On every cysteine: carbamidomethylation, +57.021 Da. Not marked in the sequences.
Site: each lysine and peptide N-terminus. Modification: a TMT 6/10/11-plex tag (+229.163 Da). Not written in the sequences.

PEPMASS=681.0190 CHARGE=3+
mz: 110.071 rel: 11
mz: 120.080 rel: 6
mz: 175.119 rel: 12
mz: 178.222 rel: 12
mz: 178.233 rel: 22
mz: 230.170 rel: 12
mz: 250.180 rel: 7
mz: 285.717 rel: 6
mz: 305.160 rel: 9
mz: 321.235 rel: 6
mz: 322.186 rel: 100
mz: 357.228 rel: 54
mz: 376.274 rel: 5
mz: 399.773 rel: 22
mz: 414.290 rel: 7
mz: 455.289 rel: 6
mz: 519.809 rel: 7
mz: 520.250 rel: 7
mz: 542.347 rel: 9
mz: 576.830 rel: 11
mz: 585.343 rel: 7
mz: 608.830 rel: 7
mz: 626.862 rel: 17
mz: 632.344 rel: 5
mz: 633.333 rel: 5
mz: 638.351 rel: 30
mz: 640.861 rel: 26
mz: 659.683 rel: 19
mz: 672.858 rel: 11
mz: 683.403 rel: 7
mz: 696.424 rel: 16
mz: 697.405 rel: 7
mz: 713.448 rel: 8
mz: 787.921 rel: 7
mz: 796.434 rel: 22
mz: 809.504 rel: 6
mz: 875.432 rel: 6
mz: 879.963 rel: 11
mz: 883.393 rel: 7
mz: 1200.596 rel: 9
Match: IRVDIM[+15.9949]ENQIM[+15.9949]DFR
Probability: 0.90
Close rivals: none in contention
Elemental formula: C84[13C]4H146N23[15N]O27S2 | Share of listed intensity explained: 50% | Protein match: Glutathione S-transferase Mu 5 (Gstm5, Q9Z1B2) | Location: 99-112 | Organism: Rattus norvegicus
Assignments: y1 = 175.119, y2 = 322.186, b2^2 = 250.180, b4 = 713.448, b4^2 = 357.228, b8^2 = 608.830, b9^2 = 672.858, y2-17 = 305.160, y4-64 = 520.250, y5-64 = 633.333, y7-64 = 875.432, b4-17 = 696.424, b5-17 = 809.504, prec-64^3 = 659.683, F immonium = 120.080, whole tag = 230.170

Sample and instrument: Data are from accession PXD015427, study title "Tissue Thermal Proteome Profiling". Source organism: Rattus norvegicus. Digestion enzyme: trypsin. Fragmentation: HCD; instrument: Q Exactive.